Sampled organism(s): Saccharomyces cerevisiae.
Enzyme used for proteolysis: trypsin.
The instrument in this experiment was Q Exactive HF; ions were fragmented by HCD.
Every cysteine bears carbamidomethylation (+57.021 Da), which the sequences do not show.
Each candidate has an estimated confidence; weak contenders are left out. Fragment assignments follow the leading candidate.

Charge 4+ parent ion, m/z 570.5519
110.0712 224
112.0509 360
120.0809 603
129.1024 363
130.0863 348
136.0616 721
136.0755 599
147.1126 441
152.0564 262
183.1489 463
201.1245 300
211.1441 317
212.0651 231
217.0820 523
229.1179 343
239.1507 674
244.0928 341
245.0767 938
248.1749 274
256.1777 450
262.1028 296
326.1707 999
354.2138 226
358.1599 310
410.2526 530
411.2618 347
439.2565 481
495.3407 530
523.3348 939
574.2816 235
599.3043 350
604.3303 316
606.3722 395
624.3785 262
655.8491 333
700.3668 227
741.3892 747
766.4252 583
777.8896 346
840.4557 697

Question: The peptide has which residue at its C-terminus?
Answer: Lysine, symbol K.

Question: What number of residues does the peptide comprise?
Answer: 20 residues long.

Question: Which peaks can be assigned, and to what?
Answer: b5 at 523.3348; internal DE at 245.0767; y6 at 741.3892; b8 at 840.4557; b2-NH3 at 239.1507; b2-NH3^2 at 120.0809; b4 at 410.2526; a5 at 495.3407; internal TD at 217.0820; b2 at 256.1777; y1 at 147.1126; b6-H2O at 606.3722; y1-H2O at 129.1024; b11^2 at 599.3043; y1-NH3 at 130.0863; y13^2 at 777.8896; internal LD at 229.1179; internal NE at 244.0928; y11^2 at 655.8491; y5 at 604.3303; internal DEL at 358.1599; internal LD-CO at 201.1245; b6 at 624.3785; b7-H2O^2 at 354.2138; H immonium at 110.0712

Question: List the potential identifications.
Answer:
1. VRPGITTDELDEIVHNETIK (confidence 0.99)